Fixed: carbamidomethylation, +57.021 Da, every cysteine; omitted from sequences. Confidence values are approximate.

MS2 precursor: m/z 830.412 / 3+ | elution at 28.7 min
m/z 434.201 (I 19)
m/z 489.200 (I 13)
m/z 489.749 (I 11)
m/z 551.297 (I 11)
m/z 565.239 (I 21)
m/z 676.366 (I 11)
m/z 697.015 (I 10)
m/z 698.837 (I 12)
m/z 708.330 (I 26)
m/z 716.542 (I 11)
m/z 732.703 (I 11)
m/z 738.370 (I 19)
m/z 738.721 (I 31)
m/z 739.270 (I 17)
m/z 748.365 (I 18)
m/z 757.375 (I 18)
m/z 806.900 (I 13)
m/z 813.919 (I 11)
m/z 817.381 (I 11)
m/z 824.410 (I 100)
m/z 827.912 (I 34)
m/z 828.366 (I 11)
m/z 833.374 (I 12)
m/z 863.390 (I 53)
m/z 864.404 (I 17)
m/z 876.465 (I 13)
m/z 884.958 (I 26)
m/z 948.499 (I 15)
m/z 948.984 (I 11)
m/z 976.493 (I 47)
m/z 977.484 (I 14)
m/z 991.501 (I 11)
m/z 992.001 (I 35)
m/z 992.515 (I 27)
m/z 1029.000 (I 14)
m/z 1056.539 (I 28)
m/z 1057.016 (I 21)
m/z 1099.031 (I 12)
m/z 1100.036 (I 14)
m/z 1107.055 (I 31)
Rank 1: EFTESQLQEGKHVIGLQMGSN[+0.9840]R, probability 85%
Modifications: deamidation on N21 | Molecular formula: C105H169N31O37S | Bond coverage: 10 of 21 | Observed mass: 2488.214 Da | Order not shown by the fragments: E1-F2, Q6-L7, Q8-V13, G15-Q17, S20-R22
Labelled peaks:
434.201 → y4
489.200 → b4-18
565.239 → y5
698.837 → b12-18^2
738.370 → y20^3
748.365 → b13-18^2
757.375 → b13^2
813.919 → b14^2
817.381 → b7-18
824.410 → precursor-18^3
827.912 → y15^2
863.390 → y8
948.499 → y17^2
976.493 → y9
992.001 → y18^2
1056.539 → y19^2
1057.016 → b19^2
1107.055 → y20^2

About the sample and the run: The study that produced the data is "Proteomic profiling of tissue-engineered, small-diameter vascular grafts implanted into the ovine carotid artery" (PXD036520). In terms of species, the sample is from Ovis aries. Proteolysis: trypsin. Which instrument? timsTOF Pro.